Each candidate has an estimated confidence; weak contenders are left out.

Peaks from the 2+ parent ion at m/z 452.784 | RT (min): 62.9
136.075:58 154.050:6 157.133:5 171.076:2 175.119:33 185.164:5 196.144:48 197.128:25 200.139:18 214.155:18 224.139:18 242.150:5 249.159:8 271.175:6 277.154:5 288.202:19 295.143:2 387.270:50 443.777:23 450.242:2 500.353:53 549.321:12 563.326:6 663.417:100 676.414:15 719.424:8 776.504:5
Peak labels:
- y_1 +R, 175.119
- y_2 +I, 288.202
- y_3 +V, 387.270
- y_4 +L, 500.353
- y_5 +Y, 663.417
- y_6 +L, 776.504
- b_2 +QL, 242.150
- y_2-NH3, 271.175
- b_2-H2O, 224.139
- a_2, 214.155
- parent-H2O 2+, 443.777
- internal LY-CO, 249.159
- internal LY, 277.154
- immonium Y, 136.075
Ranking:
1. QLYLVIR (0.99)
PTMs: none
Elemental formula: C43H73N11O10
Matched intensity: 72%
Observed mass: 903.553 Da
Order taken from the database: none

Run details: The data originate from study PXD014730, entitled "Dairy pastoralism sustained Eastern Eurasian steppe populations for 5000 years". Ancient dental calculus from individuals at archaeological sites in the Eastern Eurasian steppe was analysed by shotgun proteomics to detect dietary milk proteins. The aim was to date the onset of ruminant and horse dairying across about 5000 years. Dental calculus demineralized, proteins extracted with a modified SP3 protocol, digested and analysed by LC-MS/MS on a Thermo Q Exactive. Sample conditions: organism: Homo sapiens (ancient); material: dental calculus; extract: demineralized, SP3 protein extraction. The protease used was trypsin. Source instrument: Q Exactive.